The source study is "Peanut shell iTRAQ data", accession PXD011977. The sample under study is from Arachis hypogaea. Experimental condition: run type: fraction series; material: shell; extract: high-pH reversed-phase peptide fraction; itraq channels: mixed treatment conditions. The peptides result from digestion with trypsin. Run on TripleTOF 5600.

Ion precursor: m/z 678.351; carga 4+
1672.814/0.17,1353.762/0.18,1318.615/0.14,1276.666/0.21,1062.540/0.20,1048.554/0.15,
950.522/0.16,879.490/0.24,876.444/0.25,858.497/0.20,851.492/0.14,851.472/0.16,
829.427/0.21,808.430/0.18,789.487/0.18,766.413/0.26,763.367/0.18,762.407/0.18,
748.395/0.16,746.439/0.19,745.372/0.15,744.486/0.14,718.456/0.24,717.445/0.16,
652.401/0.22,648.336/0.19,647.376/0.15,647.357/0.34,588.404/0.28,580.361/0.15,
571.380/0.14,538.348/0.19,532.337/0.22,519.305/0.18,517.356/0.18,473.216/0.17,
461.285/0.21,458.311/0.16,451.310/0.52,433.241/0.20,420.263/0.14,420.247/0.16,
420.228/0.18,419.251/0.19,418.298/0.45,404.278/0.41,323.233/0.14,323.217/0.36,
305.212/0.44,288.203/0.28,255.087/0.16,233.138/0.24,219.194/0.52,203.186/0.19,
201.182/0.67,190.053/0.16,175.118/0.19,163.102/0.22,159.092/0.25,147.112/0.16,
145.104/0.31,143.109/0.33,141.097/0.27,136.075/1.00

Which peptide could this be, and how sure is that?
[+304.2054]-LVAEAMEVEMHAGLASDGGSK[+304.2054], probability 99%

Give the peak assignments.
451.31 [y1]; 538.35 [y2]; 652.40 [y4]; 418.30 [b1]; 517.36 [b2]; 588.40 [b3]; 717.45 [b4]; 1048.55 [b7]; 1276.67 [b9]; 1672.81 [b13]; 305.21 [tag ion]

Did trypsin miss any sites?
Zero.

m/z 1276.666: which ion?
m/z 1276.666 corresponds to b9, i.e. the first 9 residues (LVAEAMEVE), charge 1+.

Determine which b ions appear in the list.
b1, b2, b3, b4, b7, b9 and b13.

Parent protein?
Phosphotransferase (Ahy_B05g074721, A0A444YZK1), residues 55 to 75; the same sequence is also encoded elsewhere (other genes: 1).